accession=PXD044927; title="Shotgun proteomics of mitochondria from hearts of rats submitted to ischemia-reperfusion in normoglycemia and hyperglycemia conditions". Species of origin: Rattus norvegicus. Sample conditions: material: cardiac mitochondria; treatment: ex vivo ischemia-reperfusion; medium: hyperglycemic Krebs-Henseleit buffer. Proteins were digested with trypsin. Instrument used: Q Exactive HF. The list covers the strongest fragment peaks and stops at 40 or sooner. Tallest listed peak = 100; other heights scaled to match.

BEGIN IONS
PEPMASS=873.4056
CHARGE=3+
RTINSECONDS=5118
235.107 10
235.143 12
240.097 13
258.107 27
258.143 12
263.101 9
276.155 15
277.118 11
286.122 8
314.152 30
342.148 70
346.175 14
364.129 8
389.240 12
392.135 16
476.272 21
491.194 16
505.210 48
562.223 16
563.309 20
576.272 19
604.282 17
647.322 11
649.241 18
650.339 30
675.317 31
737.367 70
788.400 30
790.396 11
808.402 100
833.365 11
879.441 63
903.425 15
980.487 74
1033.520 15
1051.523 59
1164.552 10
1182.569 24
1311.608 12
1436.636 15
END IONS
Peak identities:
- 235.107: internal DF-CO
- 240.097: internal EQ-H2O
- 258.107: internal EQ
- 258.143: y2-H2O
- 263.101: internal DF
- 276.155: y2
- 277.118: internal FE
- 314.152: a2
- 342.148: b2
- 389.240: y3
- 476.272: y4
- 491.194: internal C(+125.05)YV
- 505.210: b3
- 563.309: y5
- 604.282: b4
- 647.322: a5
- 650.339: y6
- 675.317: b5
- 737.367: y7
- 788.400: b6
- 790.396: y8-H2O
- 808.402: y8
- 879.441: y9
- 903.425: b7
- 980.487: y10
- 1033.520: y11-H2O
- 1051.523: y11
- 1164.552: y12-H2O
- 1182.569: y12
- 1311.608: y13
- 1436.636: b11
Suggested sequence: LC(+125.05)YVALDFEQEMATAASSSSLEK [99%]
Modifications: N-ethylmaleimide on C2 | Calculated monoisotopic mass: 2617.1928 Da | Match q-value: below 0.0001